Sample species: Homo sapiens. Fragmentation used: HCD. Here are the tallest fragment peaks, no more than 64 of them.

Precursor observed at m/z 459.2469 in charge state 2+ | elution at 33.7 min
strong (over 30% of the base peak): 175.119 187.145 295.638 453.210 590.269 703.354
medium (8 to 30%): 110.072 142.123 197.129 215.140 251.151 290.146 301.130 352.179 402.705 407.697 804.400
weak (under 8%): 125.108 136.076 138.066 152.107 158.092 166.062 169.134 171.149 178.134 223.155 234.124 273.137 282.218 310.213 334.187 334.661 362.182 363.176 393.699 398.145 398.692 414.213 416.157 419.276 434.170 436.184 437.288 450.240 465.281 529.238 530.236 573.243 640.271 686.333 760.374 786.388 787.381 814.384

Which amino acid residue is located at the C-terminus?
The residue is arginine (R).

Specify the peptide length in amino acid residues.
Residue count: 7.

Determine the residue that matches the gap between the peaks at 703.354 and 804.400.
With a residue mass of 101.048, threonine (T) matches the gap of 101.046.

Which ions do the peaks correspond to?
110.072 = imm(H), 136.076 = imm(Y), 158.092 = y1-NH3+, 175.119 = y1+, 187.145 = a2+, 197.129 = b2-H2O+, 215.140 = b2+, 223.155 = internal LH-CO, 251.151 = internal LH, 273.137 = internal HY-CO, 290.146 = y2+, 295.638 = y4++, 301.130 = internal HY, 310.213 = b3-H2O+, 352.179 = y5++, 393.699 = y6-H2O++, 402.705 = y6++, 414.213 = internal LHY, 416.157 = internal HYD, 436.184 = y3-NH3+, 437.288 = a4+, 450.240 = p-H2O++, 453.210 = y3+, 465.281 = b4+, 529.238 = internal LHYD, 573.243 = y4-NH3+, 590.269 = y4+, 686.333 = y5-NH3+, 703.354 = y5+, 786.388 = y6-H2O+, 787.381 = y6-NH3+, 804.400 = y6+

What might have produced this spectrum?
LTLHYDR [0.99]

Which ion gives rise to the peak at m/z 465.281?
m/z 465.281 is due to b4+, that is, the first 4 residues (LTLH), charge 1+.

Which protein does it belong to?
Store-operated calcium entry-associated regulatory factor (SARAF, Q96BY9), residues 45 to 51.